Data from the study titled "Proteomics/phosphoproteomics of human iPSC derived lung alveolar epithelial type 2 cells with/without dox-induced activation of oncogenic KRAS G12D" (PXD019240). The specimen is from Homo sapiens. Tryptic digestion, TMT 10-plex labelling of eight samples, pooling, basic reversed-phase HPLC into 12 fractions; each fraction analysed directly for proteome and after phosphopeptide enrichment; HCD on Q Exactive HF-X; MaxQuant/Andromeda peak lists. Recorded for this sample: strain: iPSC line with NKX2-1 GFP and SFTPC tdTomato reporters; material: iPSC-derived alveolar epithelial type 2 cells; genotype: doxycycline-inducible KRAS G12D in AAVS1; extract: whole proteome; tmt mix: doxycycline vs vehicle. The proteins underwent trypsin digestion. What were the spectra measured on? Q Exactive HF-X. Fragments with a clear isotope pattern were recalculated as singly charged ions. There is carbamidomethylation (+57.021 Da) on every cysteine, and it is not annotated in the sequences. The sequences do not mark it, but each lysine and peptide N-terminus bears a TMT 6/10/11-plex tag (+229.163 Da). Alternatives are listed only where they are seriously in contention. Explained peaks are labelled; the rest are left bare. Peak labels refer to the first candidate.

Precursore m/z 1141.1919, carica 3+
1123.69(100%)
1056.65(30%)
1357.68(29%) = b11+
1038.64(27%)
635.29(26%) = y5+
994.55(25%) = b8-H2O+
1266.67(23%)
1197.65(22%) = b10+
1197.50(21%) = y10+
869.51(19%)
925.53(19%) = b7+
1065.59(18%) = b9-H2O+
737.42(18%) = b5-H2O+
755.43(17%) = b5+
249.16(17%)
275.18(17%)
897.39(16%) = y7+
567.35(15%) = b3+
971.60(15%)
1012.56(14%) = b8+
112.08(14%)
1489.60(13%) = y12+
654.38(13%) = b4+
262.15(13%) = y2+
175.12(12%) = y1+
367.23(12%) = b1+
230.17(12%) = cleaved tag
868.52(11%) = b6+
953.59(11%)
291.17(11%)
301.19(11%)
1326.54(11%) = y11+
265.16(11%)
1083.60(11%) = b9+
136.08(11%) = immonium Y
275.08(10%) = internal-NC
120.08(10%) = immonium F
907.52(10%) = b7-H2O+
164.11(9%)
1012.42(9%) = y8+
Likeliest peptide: HSLSTLGSANCFLDSLYEGQDFDCNVSR
Estimated probability: 0.99
Formula: C142[13C]4H222N39[15N]O51S2 | Precursor error: -0.4 ppm | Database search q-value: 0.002 | From protein: Heat shock 70 kDa protein 14 (HSPA14, Q0VDF9) | Organism: Homo sapiens | Neutral mass: 3420.554 Da | Residues whose order the peaks leave open: S2-L3, F12-L16, G19-Q20, F22-D23, C24-V26